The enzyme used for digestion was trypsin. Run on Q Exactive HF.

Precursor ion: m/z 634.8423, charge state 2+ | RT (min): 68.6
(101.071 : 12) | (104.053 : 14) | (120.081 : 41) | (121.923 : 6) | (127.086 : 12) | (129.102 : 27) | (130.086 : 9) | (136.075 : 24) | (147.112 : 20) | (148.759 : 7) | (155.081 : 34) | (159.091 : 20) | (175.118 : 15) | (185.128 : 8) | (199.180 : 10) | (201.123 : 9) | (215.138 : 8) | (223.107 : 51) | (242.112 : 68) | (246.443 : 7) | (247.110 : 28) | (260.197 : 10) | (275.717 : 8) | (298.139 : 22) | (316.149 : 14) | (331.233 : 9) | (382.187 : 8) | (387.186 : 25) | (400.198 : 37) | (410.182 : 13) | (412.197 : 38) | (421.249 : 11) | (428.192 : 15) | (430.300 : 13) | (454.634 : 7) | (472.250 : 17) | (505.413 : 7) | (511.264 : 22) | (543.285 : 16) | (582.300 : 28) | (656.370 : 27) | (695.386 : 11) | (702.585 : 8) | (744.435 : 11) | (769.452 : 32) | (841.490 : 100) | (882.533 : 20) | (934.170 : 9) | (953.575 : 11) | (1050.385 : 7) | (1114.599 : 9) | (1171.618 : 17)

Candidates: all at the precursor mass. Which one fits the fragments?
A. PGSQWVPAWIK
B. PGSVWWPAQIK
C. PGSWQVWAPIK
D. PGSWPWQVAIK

The answer is PGSWPWQVAIK, option D. Matched fragment ions of the b and y series: 6 for A, 6 for B, 9 for C and 12 for D.

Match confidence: 0.99
What each peak is:
147.112 y1
260.197 y2
331.233 y3
430.300 y4
744.435 y6
841.490 y7
421.249 y7^2+
1114.599 y9
1171.618 y10
155.081 b2
242.112 b3
428.192 b4
129.102 y1-18
130.086 y1-17
410.182 b4-18
127.086 a2
400.198 a4
412.197 internal PWQ
511.264 internal PWQV
582.300 internal PWQVA
695.386 internal PWQVAI
101.071 imm Q
159.091 imm W